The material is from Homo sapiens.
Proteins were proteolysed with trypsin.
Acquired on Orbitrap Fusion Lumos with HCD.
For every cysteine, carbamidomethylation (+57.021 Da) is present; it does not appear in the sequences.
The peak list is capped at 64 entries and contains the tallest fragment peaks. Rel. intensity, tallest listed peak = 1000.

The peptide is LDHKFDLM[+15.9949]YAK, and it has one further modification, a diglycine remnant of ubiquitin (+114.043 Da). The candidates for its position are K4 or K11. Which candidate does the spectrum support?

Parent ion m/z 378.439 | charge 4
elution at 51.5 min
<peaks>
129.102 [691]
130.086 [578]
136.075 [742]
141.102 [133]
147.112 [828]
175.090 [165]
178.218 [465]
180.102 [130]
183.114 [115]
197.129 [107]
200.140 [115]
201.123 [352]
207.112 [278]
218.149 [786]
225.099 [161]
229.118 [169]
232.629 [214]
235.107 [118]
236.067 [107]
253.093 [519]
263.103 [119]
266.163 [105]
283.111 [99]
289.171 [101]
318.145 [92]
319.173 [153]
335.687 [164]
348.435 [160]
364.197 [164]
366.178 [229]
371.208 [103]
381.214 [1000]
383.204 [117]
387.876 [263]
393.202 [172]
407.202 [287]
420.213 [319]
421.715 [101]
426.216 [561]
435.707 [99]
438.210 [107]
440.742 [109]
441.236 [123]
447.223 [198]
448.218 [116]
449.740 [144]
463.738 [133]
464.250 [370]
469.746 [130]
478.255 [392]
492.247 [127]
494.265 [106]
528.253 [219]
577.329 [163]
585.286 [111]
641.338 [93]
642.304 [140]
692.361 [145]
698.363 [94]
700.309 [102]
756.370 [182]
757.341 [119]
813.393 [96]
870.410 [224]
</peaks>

It sits on K4: LDHK[+114.0429]FDLM[+15.9949]YAK. The site that agrees with y1 at 147.112, y2 at 218.149 and y3 at 381.214 is K4 and not K11.

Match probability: 99%
Explained peaks:
y3	381.214
y1	147.112
y2	218.149
imm Y	136.075
y1-H2O	129.102
y1-NH3	130.086
y4-CH4SO	464.250
a2	201.123
b3	366.178
b6	870.410
y4	528.253
y6	756.370
b2	229.118
y6-CH4SO	692.361
int DHK[+114.0429]F	642.304
b7++	492.247
y2-H2O	200.140
b6++	435.707
y5	641.338